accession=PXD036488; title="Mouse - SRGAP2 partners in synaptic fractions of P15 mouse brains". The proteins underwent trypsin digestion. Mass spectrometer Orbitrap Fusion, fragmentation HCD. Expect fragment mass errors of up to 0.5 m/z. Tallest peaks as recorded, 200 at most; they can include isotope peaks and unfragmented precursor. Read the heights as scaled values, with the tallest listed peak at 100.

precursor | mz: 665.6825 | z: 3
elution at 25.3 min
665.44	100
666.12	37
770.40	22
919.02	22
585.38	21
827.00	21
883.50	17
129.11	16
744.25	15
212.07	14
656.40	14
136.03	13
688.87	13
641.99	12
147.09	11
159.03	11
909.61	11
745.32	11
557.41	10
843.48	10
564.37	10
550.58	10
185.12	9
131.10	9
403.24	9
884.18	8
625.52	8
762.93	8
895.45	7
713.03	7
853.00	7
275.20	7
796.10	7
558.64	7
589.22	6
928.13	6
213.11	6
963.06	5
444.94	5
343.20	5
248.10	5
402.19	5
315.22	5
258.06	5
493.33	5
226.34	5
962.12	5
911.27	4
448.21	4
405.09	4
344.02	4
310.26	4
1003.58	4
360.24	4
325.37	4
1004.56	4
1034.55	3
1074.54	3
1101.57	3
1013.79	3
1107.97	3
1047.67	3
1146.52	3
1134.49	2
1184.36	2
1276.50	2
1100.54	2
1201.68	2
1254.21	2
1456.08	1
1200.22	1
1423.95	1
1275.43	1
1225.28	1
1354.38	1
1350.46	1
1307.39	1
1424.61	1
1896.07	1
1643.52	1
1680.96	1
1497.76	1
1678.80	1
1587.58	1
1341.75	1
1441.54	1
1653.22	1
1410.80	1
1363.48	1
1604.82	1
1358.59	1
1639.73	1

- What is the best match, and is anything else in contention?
  ASALIDRPAPYFERSSSK - confident

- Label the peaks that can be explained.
  129.11  y1-H2O
131.10  a2
136.03  imm Y
147.09  y1
159.03  b2
212.07  b3-H2O
315.22  a4
343.20  b4
448.21  b9++
550.58  y9++
564.37  y5
641.99  y17+++
713.03  y12++
770.40  y13++
827.00  y14++
883.50  y15++
895.45  b9
919.02  y16++
1003.58  y8
1100.54  y9
1424.61  y12
1587.58  b14